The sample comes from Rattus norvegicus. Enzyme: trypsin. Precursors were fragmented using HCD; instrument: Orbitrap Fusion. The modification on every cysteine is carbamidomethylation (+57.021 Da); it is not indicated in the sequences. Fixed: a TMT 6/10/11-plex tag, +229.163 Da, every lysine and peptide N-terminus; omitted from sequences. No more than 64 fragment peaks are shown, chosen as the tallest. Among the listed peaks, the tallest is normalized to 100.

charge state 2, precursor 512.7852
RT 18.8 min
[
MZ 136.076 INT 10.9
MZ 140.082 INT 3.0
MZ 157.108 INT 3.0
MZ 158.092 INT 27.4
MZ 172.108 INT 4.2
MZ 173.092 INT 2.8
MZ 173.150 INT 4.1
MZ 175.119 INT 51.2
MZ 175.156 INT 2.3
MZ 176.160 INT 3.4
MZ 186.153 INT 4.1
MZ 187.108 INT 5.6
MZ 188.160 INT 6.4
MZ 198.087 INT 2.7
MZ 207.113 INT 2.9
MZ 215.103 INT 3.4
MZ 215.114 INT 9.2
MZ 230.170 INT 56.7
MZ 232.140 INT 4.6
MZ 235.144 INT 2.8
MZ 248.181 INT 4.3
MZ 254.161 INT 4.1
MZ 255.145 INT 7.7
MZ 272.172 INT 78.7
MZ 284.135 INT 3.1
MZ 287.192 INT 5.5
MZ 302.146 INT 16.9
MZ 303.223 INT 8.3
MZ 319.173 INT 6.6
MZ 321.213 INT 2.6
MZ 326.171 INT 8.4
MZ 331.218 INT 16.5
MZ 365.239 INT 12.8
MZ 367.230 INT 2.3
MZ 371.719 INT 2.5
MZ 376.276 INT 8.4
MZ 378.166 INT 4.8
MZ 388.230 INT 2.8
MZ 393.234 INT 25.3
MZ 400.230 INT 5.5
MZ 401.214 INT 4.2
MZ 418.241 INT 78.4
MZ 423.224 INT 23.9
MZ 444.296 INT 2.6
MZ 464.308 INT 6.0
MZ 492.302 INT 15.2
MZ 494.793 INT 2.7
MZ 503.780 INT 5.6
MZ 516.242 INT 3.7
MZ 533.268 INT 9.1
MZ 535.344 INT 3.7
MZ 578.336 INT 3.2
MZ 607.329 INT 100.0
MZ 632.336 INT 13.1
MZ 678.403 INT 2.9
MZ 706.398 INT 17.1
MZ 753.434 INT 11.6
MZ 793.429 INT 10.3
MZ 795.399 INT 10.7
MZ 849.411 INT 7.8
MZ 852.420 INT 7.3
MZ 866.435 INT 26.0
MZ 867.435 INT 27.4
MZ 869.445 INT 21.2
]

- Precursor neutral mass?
  M = (m/z − 1.00728) × 2 = 1023.556 Da.

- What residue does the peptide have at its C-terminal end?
  Arginine (R)

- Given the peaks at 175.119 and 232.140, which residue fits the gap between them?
  The match is glycine (G): gap 57.021, residue mass 57.021.

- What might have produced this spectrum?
  YVDVSGR, 0.99

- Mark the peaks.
  175.119 (y1); 232.140 (y2); 319.173 (y3); 418.241 (y4); 533.268 (y5); 632.336 (y6); 393.234 (b1); 492.302 (b2); 607.329 (b3); 706.398 (b4); 793.429 (b5); 157.108 (y1-H2O); 158.092 (y1-NH3); 215.114 (y2-NH3); 302.146 (y3-NH3); 400.230 (y4-H2O); 401.214 (y4-NH3); 516.242 (y5-NH3); 365.239 (a1); 464.308 (a2); 678.403 (a4); 503.780 (prec-H2O^2+); 187.108 (int VS); 215.103 (int VD); 136.076 (imm. Y); 230.170 (whole tag)

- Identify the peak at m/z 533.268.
  m/z: 533.268 | Ion: y5 | Description: the last 5 residues (DVSGR), charge 1+